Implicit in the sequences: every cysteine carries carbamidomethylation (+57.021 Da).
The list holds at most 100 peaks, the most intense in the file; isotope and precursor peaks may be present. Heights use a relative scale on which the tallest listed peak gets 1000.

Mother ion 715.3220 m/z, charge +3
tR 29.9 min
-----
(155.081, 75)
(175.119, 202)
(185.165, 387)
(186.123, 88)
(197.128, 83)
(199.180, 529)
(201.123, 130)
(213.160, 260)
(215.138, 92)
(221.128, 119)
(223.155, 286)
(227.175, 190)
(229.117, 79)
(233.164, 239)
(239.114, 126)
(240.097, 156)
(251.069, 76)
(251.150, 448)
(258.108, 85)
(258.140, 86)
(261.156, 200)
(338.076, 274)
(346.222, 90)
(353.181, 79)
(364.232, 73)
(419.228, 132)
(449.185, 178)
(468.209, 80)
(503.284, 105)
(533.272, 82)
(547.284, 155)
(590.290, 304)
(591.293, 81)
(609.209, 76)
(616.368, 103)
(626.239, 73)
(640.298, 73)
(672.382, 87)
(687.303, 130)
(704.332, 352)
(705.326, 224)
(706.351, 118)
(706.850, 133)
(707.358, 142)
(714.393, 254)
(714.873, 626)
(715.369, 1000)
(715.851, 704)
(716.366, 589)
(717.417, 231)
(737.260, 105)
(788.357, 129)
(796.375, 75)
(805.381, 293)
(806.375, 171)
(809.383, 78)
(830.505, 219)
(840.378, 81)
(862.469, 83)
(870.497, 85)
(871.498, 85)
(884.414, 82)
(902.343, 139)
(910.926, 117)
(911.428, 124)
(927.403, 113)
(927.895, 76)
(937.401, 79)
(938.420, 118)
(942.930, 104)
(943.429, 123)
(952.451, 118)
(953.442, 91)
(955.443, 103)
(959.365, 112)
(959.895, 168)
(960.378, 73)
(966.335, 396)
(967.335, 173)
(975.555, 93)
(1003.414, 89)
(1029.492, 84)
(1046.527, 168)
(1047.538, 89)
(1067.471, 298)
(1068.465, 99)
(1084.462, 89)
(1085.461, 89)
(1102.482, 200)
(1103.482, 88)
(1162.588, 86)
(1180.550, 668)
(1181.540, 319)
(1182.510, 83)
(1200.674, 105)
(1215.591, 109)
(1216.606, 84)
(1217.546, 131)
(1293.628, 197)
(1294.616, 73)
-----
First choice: IIPGFM(ox)CQGGDFTNGNGTGGK (secure)
Modifications: oxidation on M6; Elemental formula: C90H138N26O31S2; Mass error: -1.0 ppm; Explained intensity: 19%; Bond coverage: 9 of 20; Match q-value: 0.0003; Neutral mass: 2142.944 Da; Residues the ladder does not order: P3-G10, G17-T18, G19-K21
Peaks accounted for: [(261.16, "y3"), (419.23, "y5"), (533.27, "y6"), (590.29, "y7"), (704.33, "y8"), (805.38, "y9"), (952.45, "y10"), (1067.47, "y11"), (227.18, "b2"), (186.12, "y2-H2O"), (687.30, "y8-NH3"), (788.36, "y9-NH3"), (468.21, "y10-NH3++"), (199.18, "a2"), (449.19, "int. PGFM(ox)"), (591.29, "y7 isotope"), (1068.47, "y11 isotope")]
Another precursor seems to contribute: HLIEEFDIGSDR [z=2] - y1 175.12, b2 251.15, b3 364.23, y5 547.28, y7 809.38, b7 884.41, y8 938.42, y10 1180.55, y11 1293.63

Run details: Taxon: Pocillopora acuta. Pools of 10 larvae extracted with TFA and neutralised with Tris, reduced (TCEP), alkylated (chloroacetamide), trypsin-digested and C18-desalted. NanoLC on CSH C18 with a 45 min gradient, Q Exactive HF, positive ESI, Top20 DDA. The sample: material: whole larvae (pool of 10); time: stage 4 settler. The digesting enzyme was trypsin. Fragment spectra were generated by HCD and measured on Q Exactive HF.